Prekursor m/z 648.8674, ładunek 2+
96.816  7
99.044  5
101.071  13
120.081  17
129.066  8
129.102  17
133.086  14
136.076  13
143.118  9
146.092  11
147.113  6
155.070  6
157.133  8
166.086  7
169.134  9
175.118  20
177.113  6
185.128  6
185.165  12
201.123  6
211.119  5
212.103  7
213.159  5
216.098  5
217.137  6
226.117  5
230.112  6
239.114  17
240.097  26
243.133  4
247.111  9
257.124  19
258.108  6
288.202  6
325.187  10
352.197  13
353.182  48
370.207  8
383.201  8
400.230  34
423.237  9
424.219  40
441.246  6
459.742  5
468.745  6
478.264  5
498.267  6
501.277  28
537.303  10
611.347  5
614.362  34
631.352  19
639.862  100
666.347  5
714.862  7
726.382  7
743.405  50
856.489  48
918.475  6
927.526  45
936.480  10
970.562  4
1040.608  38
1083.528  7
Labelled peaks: 175.12: y1, 400.23: y3, 501.28: y4, 614.36: y5, 743.41: y6, 856.49: y7, 927.53: y8, 1040.61: y9, 257.12: b2, 370.21: b3, 441.25: b4, 383.20: y3-NH3, 726.38: y6-NH3, 239.11: b2-H2O, 240.10: b2-NH3, 352.20: b3-H2O, 353.18: b3-NH3, 423.24: b4-H2O, 424.22: b4-NH3, 537.30: b5-NH3, 666.35: b6-NH3, 101.07: a1, 639.86: precursor-H2O++, 157.13: int LA-CO, 185.13: int LA, 226.12: int PQ, 243.13: int LE
Possible identities: {"QQLALELTPQR": "almost certain"}
Mods: none; Formula: C56H97N17O18; Error: +0.4 ppm; Matched intensity: 69%; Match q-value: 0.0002; Order not fixed by the main ion series: P9-Q10

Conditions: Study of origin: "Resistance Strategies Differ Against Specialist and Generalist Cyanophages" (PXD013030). The sample: organism: Synechococcus; treatment: uninfected. Protease for the digest: trypsin. Instrument = Q Exactive; fragmentation = HCD.